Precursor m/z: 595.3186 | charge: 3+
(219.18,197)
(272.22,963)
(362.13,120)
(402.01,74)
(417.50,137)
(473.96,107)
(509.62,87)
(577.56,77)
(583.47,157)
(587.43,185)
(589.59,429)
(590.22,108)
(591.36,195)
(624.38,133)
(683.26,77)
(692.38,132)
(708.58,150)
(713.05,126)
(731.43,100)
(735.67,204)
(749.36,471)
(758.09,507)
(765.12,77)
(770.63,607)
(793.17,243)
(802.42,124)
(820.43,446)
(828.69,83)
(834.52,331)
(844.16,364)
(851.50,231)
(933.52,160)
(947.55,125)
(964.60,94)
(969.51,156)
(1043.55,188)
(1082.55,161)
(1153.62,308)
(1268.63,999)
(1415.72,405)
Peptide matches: {"QADGRIPIIAGTGGNSTR": "90%"}
Chemical formula: C73H126N26O26
Theoretical neutral mass: 1782.9337 Da
Precursor mass error: +0.2 ppm
Share of listed intensity explained: 38%
Bond coverage: 8 of 17
Measured neutral mass: 1782.934 Da
Stretches of unproven order: G4-I8, G13-R18
Peak identities: 591.36 y6 | 692.38 y7 +T | 749.36 y8 +G | 820.43 y9 +A | 933.52 y10 +I | 735.67 y15²⁺ | 793.17 y16²⁺ +D | 828.69 y17²⁺ +A | 851.50 b8 | 964.60 b9 +I | 731.43 y8-H2O | 802.42 y9-H2O | 402.01 y9-H2O²⁺ | 624.38 b6-NH3 | 834.52 b8-NH3 | 947.55 b9-NH3 | 473.96 b9-H2O²⁺ | 509.62 b10-H2O²⁺ | 589.59 precursor-H2O³⁺

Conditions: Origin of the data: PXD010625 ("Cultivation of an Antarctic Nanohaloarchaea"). Cell pellet bead-beaten in RIPA buffer; proteins separated on 3-8% Tris-acetate gel, silver-stained, sliced by size range, reduced, alkylated, trypsin-digested in gel; nanoLC-MS/MS on Orbitrap Fusion Lumos. Sample conditions: run type: fraction series; organism: Candidatus Nanohaloarchaeum antarcticus with Halorubrum lacusprofundi (enrichment co-culture); material: cells (whole cell protein extract); extract: SDS-PAGE gel slice, in-gel trypsin digest; fraction: gel slice below 52 kDa. Protease for the digest: trypsin. Analysis was carried out on Orbitrap Fusion Lumos. Fragment tolerance: 0.5 m/z.